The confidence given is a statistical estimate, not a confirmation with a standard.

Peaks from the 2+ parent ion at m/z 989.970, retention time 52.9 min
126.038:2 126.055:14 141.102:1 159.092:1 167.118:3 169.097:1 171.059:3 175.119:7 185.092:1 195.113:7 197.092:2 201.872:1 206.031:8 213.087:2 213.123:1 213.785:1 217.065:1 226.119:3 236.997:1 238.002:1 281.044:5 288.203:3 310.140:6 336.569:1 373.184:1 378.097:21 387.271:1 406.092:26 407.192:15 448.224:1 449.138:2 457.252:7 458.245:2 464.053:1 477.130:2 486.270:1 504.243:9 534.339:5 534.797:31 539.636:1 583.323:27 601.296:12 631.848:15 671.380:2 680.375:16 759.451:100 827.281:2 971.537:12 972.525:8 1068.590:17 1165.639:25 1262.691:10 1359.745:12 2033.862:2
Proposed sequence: [+43.0058]-M[+15.9949]TAPC[+57.0215]PPPPPDPQFVLR
Conf.: 90%
Chemical formula: C88H135N23O25S2 | Monoisotopic mass: 1977.9441 Da | Bonds covered: 10 of 16 | Source protein: Guanine nucleotide-binding protein subunit beta-like protein 1 (GNB1L, Q9BYB4) | Taxon: Homo sapiens | Stretches of unproven order: M1-C5, P10-D11, P12-Q13
Interpreted peaks: 141.102 is AP-CO internal, 167.118 is PP-CO internal, 169.097 is AP internal, 175.119 is y1, 185.092 is PD-CO internal, 195.113 is PP internal, 213.087 is PD internal, 226.119 is PQ internal, 288.203 is y2, 310.140 is PPD internal, 387.271 is y3, 407.192 is PPPD internal, 486.270 is y8++, 504.243 is PPPPD internal, 534.339 is y4, 534.797 is y9++, 583.323 is y10++, 601.296 is PPPPPD internal, 631.848 is y11++, 680.375 is y12++, 759.451 is y6, 971.537 is y8, 1068.590 is y9, 1165.639 is y10, 1262.691 is y11, 1359.745 is y12

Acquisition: Sample source (organism): Homo sapiens. The peptides result from digestion with trypsin. Peptides were fragmented with HCD.